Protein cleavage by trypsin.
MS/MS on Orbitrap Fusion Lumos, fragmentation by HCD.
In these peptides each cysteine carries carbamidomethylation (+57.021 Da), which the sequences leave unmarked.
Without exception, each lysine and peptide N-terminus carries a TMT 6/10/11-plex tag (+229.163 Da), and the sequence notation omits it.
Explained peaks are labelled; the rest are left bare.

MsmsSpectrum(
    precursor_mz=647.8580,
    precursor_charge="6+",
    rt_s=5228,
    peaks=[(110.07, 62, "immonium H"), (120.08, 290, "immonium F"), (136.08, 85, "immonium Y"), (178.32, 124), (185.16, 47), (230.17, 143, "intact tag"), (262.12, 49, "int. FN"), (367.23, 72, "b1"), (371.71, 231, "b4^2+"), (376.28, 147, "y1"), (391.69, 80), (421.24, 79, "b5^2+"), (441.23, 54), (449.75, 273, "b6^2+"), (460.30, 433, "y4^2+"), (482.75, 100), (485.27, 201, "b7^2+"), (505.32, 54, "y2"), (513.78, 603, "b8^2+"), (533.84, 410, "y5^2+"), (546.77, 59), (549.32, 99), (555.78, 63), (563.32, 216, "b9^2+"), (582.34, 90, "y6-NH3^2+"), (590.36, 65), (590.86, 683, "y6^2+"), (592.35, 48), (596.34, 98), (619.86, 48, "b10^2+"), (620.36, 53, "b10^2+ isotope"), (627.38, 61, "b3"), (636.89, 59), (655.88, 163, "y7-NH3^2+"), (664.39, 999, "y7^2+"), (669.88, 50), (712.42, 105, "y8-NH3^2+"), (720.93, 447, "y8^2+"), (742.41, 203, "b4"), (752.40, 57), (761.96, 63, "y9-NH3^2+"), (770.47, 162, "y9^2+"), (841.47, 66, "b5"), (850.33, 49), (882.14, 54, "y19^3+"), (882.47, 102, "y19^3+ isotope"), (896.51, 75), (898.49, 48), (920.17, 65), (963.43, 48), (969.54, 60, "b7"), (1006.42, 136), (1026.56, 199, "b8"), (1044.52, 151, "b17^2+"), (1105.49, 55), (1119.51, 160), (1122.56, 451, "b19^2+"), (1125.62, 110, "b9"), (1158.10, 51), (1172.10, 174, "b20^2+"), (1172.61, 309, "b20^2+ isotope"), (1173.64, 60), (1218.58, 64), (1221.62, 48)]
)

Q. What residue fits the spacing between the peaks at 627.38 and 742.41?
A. The interval measures 115.03 and matches aspartate (D), residue mass 115.03.

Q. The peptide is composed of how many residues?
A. It contains 29 residues.

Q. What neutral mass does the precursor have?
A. 3881.104 Da, i.e. (m/z − 1.00728) × 6.

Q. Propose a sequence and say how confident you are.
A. HFIDVGAGVIDEDYRGNVGVVLFNFGKEK
Probability correct: 0.99
Not ruled out: -

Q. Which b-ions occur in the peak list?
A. b1, b3, b4, b5, b6, b7, b8, b9, b10, b17, b19 and b20.

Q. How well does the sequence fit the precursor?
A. The calculated value is m/z 647.8587, and the resulting error is -1.1 ppm.

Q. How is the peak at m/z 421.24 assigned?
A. m/z 421.24, ion b5^2+, the first 5 residues (HFIDV), charge 2+.

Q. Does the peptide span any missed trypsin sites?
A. The missed-cleavage count is 2, with no cut after R15 and K27.